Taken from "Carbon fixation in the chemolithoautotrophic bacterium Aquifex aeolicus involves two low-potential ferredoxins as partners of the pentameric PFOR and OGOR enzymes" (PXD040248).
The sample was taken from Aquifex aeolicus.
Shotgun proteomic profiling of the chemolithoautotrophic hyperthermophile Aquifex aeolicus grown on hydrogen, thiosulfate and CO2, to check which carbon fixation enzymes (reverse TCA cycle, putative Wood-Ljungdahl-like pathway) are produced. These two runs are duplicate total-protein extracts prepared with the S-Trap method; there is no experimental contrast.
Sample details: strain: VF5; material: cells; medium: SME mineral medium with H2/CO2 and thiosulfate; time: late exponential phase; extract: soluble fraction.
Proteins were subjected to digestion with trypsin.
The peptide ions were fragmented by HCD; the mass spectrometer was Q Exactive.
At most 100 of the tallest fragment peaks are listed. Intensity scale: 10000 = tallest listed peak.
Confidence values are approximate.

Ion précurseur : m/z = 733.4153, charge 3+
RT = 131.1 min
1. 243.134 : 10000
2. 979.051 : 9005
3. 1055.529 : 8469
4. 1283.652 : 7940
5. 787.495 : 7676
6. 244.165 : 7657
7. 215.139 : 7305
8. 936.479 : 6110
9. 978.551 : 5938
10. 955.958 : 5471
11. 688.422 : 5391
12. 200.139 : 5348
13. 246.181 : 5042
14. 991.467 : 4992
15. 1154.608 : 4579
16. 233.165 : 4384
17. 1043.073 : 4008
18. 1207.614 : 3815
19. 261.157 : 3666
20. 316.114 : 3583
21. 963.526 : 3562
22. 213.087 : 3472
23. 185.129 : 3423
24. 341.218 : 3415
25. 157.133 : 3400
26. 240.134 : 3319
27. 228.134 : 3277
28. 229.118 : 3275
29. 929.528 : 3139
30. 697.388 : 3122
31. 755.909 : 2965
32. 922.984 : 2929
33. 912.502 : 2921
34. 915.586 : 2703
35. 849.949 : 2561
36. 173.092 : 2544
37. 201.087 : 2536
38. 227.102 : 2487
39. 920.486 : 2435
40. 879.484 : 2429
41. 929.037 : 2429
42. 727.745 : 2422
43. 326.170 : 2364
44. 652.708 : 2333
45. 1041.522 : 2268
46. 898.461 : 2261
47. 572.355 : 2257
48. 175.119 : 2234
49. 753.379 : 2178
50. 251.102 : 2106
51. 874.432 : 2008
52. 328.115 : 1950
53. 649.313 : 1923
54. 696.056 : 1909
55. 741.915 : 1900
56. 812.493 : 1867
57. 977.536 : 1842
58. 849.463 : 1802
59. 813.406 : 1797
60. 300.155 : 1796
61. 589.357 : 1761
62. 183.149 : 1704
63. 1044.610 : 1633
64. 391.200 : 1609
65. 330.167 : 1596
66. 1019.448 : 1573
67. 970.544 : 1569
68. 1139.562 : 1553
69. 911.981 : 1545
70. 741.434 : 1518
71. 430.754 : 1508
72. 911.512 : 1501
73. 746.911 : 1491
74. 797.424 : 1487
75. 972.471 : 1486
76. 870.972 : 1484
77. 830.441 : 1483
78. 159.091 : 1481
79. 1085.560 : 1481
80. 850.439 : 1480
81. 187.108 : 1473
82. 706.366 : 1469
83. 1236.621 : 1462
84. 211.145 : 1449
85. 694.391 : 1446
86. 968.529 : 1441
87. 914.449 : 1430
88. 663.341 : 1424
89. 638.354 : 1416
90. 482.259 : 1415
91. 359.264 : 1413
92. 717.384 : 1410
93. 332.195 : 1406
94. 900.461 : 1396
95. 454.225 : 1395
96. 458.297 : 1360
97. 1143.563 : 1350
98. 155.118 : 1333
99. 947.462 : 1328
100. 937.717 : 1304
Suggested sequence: IEVVVRDEDVEKVVETIVK, probability 0.99
PTMs: none; Chemical formula: C97H168N24O33; Theoretical neutral mass: 2197.2206 Da; Intensity explained: 38%; Cleavages seen: 12 of 18; Protein's organism: Aquifex aeolicus; Neutral mass: 2197.224 Da; Order not fixed by the main ion series: V5-D7, E8-D9, E15-T16, V18-K19
Annotation: 243.13: b2; 979.05: y17++ isotope; 1055.53: b9; 1283.65: b11; 787.50: y7; 215.14: a2; 978.55: y17++; 688.42: y6; 246.18: y2; 1154.61: b10; 1043.07: y18++; 755.91: b13++; 915.59: y8; 920.49: b16++; 879.48: y15++; 727.75: prec-NH3+++; 652.71: y17+++; 572.36: y10++; 589.36: y5; 330.17: int(VET); 911.98: b16-NH3++; 746.91: b13-H2O++; 870.97: y15-NH3++; 706.37: b12++; 694.39: y12++; 968.53: b17-NH3++; 359.26: y3; 458.30: y8++